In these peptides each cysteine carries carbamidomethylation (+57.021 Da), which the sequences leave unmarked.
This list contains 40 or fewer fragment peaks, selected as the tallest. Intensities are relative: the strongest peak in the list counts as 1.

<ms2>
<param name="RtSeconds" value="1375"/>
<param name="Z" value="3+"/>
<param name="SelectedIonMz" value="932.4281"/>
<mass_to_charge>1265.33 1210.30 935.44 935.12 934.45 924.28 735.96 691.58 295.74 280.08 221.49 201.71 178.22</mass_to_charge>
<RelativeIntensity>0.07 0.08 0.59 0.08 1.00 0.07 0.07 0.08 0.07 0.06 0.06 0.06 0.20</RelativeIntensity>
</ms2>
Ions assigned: b20++ at 934.45
Suggested sequence: SASAPAAEGEGTPTQPASEKEPEM(+15.99)PGPR
Conf.: weak, 60%
Precursor neutral mass: 2794.262 Da

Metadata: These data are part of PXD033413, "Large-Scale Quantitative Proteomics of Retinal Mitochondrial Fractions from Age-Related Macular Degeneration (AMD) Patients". Source organism: Homo sapiens. Sample details: material: retinal pigment epithelium, organelle-enriched fraction; clinical group: early AMD (Minnesota Grading System stage 2). The sample was digested using trypsin. The instrument used was Orbitrap Fusion Lumos.